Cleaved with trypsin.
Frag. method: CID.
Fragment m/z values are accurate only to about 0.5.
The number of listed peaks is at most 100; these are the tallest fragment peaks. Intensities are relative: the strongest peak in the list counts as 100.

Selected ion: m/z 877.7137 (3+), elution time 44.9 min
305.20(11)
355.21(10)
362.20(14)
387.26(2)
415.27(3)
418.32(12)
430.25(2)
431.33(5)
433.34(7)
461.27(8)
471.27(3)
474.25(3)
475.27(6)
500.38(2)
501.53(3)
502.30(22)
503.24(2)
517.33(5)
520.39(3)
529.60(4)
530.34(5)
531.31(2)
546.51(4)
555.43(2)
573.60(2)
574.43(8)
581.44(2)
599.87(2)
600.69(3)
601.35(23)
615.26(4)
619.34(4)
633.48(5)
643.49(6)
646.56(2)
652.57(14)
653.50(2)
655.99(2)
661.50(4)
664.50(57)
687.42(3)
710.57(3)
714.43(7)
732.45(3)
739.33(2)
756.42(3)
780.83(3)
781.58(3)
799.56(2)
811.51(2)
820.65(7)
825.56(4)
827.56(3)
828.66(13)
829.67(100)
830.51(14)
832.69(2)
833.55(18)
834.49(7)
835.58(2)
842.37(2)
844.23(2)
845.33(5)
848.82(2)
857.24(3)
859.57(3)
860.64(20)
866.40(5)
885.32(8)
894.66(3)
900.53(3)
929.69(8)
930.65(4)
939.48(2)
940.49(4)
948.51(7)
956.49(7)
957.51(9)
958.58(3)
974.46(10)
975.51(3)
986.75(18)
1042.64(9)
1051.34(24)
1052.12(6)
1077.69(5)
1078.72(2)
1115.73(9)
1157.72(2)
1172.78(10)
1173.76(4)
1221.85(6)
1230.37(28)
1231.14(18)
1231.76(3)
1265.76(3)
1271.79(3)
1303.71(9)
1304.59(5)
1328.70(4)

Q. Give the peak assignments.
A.
y7: 833.55
y9 +ED: 1077.69
y11 +PE: 1303.71
y11++: 652.57
y14++ +PKE: 829.67
y16++ +AE: 929.69
y17++ +N: 986.75
y18++ +E: 1051.34
y19++ +E: 1115.73
y20++ +N: 1172.78
y21++ +D: 1230.37
y22++ +A: 1265.76
b8: 845.33
b9 +E: 974.46
b12 +PKE: 1328.70
b12++: 664.50
b7-H2O: 756.42
b9-H2O: 956.49
b9-NH3: 957.51
y7 isotope: 834.49
b9-NH3 isotope: 958.58
b9 isotope: 975.51
y9 isotope: 1078.72
y11 isotope: 1304.59

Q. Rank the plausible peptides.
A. TADNEENAEPKEPEEDPMETLDK 99%

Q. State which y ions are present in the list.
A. y7, y9, y11, y14, y16, y17, y18, y19, y20, y21 and y22.

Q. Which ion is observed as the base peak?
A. The ion y14++ accounts for m/z 829.67: the last 14 residues (PKEPEEDPMETLDK), charge 2+.

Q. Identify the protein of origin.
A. ATPase family associated with various cellular activities (AAA) (SAMN02745229_02785, A0A1M5ZXI2, Butyrivibrio fibrisolvens), residues 104 to 126.